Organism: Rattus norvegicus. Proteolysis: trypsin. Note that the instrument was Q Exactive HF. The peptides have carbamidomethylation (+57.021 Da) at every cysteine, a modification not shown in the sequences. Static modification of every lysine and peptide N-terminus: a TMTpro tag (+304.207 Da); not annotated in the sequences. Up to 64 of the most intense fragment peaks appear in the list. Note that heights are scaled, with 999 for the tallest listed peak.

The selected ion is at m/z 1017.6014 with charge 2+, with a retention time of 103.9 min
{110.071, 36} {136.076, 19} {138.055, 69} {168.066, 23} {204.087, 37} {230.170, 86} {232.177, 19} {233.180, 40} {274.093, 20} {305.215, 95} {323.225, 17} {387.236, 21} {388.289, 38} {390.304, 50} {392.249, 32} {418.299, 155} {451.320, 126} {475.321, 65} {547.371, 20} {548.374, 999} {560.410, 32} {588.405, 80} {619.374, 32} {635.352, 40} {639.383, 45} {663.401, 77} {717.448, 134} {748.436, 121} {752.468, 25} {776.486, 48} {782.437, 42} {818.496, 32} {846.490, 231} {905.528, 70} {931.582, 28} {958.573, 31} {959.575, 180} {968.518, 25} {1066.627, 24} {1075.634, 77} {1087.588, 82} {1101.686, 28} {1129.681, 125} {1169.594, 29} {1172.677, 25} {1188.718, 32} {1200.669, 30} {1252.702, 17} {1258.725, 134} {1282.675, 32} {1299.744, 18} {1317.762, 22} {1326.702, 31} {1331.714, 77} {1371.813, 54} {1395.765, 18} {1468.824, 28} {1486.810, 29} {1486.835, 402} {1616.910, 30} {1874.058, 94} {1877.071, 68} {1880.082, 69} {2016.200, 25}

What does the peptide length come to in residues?
Residue count: 13.

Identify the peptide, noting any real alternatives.
LGLEELGIELDPK, almost certain

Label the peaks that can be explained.
305.22 intact tag, 390.30 a_1, 418.30 b_1, 451.32 y_1, 475.32 b_2, 548.37 y_2, 560.41 a_3, 588.41 b_3, 663.40 y_3, 717.45 b_4, 776.49 y_4, 818.50 a_5, 846.49 b_5, 905.53 y_5, 931.58 a_6, 959.58 b_6, 1075.63 y_7, 1101.69 a_8, 1129.68 b_8, 1188.72 y_8, 1258.73 b_9, 1299.74 y_9-18, 1317.76 y_9, 1371.81 b_10, 1468.82 b_11-18, 1486.84 b_11, 1616.91 y_12

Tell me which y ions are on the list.
y1, y2, y3, y4, y5, y7, y8, y9 and y12.